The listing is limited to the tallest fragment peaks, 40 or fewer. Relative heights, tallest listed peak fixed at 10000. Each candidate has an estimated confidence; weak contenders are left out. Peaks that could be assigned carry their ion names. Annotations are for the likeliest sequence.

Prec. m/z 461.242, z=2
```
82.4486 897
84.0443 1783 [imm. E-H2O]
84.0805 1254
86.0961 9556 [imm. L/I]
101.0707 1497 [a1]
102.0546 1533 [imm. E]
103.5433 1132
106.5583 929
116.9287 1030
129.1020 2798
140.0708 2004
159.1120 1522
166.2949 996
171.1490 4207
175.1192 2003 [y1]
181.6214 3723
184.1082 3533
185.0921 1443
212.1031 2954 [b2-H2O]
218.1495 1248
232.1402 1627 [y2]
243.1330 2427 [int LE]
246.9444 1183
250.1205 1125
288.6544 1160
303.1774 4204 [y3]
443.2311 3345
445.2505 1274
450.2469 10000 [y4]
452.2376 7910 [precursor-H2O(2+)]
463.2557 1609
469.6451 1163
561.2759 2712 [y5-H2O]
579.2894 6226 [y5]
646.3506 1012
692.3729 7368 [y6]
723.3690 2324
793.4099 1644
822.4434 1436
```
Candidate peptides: {"QTLEFAGR": "99%"}
Monoisotopic mass: 920.4716 Da; Backbone bonds with an ion: 6 of 7; Measured neutral mass: 920.469 Da; Order not fixed by the main ion series: Q1-T2

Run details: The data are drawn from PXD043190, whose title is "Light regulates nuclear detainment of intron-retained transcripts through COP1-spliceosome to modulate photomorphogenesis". The material is from Arabidopsis thaliana. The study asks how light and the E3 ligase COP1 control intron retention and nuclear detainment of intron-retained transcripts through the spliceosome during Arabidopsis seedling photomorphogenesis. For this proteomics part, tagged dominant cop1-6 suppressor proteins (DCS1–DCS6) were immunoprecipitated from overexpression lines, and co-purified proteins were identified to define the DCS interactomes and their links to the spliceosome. Sample conditions: genotype: DCS1 overexpression (YFP tag); treatment: immunoprecipitation bait DCS1 (YFP tag). The peptides result from digestion with trypsin. Spectra were recorded on Orbitrap Fusion using HCD fragmentation.